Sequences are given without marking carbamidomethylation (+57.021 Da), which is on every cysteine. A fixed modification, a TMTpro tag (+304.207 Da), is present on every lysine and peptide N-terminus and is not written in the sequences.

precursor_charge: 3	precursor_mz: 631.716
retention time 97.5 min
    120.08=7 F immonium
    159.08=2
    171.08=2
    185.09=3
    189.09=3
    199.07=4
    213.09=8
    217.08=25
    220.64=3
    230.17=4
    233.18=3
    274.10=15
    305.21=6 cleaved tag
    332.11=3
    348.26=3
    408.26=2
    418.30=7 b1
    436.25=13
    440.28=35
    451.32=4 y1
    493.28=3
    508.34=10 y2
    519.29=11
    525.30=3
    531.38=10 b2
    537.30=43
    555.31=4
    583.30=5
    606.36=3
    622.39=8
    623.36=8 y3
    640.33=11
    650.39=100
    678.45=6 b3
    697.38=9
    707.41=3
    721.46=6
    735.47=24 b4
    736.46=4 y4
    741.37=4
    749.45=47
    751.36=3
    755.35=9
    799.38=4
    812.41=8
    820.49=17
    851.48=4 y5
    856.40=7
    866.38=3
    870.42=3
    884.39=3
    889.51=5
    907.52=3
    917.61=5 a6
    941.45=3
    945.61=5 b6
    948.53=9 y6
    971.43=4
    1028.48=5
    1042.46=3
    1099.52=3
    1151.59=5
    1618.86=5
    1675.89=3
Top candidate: LLFGPLPDLDGK (prob. 0.99)
PTMs: only the fixed ones
Matched intensity: 19%
Backbone bonds with an ion: 10 of 11
From protein: ATP-binding cassette sub-family A member 2 (Abca2, Q9ESR9)
Protein positions: 192-203
Organism: Rattus norvegicus
Neutral mass: 1892.126 Da

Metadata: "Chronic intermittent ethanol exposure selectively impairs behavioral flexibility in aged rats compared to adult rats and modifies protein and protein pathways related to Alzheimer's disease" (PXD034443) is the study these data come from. The biological source of the sample is Rattus norvegicus. Experimental condition: material: hippocampus; time: aged (70 weeks old at start); tmt mix: ethanol gavage and water gavage rats; fraction: 18. The proteins were cleaved with trypsin. The measurements were made on Q Exactive HF.